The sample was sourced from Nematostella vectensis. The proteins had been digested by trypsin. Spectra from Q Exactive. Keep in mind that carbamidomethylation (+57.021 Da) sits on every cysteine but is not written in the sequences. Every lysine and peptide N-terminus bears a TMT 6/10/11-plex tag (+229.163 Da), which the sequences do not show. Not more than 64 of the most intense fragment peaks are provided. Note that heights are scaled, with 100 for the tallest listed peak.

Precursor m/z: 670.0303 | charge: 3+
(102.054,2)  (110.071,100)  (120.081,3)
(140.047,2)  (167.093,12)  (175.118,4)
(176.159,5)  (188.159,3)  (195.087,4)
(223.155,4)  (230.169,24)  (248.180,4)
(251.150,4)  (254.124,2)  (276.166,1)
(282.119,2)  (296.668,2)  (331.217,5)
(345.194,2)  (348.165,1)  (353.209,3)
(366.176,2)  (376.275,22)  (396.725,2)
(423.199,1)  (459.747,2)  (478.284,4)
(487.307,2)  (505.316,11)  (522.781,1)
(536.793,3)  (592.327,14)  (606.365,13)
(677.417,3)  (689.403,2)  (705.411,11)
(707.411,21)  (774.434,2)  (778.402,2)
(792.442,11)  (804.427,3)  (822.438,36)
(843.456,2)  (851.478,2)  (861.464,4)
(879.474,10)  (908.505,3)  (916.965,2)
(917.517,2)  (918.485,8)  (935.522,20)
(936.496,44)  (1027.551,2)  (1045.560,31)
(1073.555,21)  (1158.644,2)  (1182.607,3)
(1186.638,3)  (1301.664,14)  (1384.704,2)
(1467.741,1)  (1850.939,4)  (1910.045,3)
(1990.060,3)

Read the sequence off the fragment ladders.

The neutral mass of the precursor (m/z 670.0303, 3+) is 2007.069 Da.

With water plus a proton (19.018) as the starting point, the y ladder from the C-terminus reads:
y1 376.275: +357.257 = K(+229.16)
y2 505.316: +129.041 = E
y3 606.365: +101.049 = T
y4 707.411: +101.046 = T
y5 822.438: +115.027 = D
y6 935.522: +113.084 = L/I
End of the y ladder to MH+: 1072.55 = a gap, left open

b series read N-terminus first; origin at a proton (1.007):
b1 331.217: +330.210 = T with the terminal +229.16
b2 478.284: +147.067 = F
b3 592.327: +114.043 = N
b4 705.411: +113.084 = L/I
b5 792.442: +87.031 = S
b6 879.474: +87.032 = S
b7 936.496: +57.022 = G
b8 1073.555: +137.059 = H
b9 1186.638: +113.083 = L/I
b10 1301.664: +115.026 = D

The matching peptide is TFNLSSGHLDTTEK; 2007.068 Da is its calculated mass. The steps do not tell L from I, so the letters chosen there are not shown by the ladders.

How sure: secure
Labelled peaks:
| m/z | ion |
|---|---|
| 102.054 | E immonium |
| 110.071 | H immonium |
| 120.081 | F immonium |
| 167.093 | int. GH-CO |
| 195.087 | int. GH |
| 223.155 | int. HL-CO |
| 230.169 | tag ion |
| 251.150 | int. HL |
| 282.119 | int. SGH |
| 331.217 | b1 |
| 366.176 | int. HLD |
| 376.275 | y1 |
| 423.199 | int. GHLD |
| 459.747 | y6-NH3++ |
| 478.284 | b2 |
| 487.307 | y2-H2O |
| 505.316 | y2 |
| 536.793 | y7++ |
| 592.327 | b3 |
| 606.365 | y3 |
| 677.417 | a4 |
| 689.403 | y4-H2O |
| 705.411 | b4 |
| 707.411 | y4 |
| 774.434 | b5-H2O |
| 792.442 | b5 |
| 804.427 | y5-H2O |
| 822.438 | y5 |
| 851.478 | a6 |
| 861.464 | b6-H2O |
| 879.474 | b6 |
| 908.505 | a7 |
| 917.517 | y6-H2O |
| 918.485 | b7-H2O |
| 935.522 | y6 |
| 936.496 | b7 |
| 1045.560 | a8 |
| 1073.555 | b8 |
| 1158.644 | a9 |
| 1186.638 | b9 |
| 1301.664 | b10 |
| 1384.704 | b11-H2O |